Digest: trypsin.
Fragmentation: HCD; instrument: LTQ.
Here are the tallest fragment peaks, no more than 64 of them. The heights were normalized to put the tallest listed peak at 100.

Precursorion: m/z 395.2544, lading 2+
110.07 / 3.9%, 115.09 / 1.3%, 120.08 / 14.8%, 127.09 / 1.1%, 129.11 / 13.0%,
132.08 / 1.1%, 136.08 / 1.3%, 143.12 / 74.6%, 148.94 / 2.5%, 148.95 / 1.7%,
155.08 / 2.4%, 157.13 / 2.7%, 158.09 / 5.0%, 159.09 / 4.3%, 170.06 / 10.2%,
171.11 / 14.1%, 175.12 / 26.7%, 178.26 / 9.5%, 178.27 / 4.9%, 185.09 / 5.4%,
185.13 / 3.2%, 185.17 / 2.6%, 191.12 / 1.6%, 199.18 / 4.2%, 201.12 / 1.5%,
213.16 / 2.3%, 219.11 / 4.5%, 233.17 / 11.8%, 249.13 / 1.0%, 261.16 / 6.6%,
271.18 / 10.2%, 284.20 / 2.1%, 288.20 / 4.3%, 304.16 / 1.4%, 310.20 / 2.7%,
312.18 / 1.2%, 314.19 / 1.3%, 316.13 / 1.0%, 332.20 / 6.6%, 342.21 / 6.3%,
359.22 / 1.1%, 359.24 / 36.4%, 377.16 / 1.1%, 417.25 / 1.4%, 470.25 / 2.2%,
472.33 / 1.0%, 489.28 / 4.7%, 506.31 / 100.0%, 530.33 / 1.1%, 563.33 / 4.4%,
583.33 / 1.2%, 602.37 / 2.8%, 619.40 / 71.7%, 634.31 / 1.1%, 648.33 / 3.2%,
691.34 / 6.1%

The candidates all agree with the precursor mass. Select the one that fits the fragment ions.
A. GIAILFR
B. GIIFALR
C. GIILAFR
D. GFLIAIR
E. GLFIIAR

Candidate B.

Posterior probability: 0.98
Fragment annotation:
* 175.12 = y1
* 288.20 = y2
* 359.24 = y3
* 506.31 = y4
* 619.40 = y5
* 310.20 = y5++
* 171.11 = b2
* 284.20 = b3
* 158.09 = y1-NH3
* 271.18 = y2-NH3
* 342.21 = y3-NH3
* 489.28 = y4-NH3
* 602.37 = y5-NH3
* 143.12 = a2
* 157.13 = internal-AL-CO
* 185.13 = internal-AL
* 191.12 = internal-FA-CO
* 219.11 = internal-FA
* 233.17 = internal-IF-CO
* 261.16 = internal-IF
* 332.20 = internal-IFA
* 120.08 = imm(F)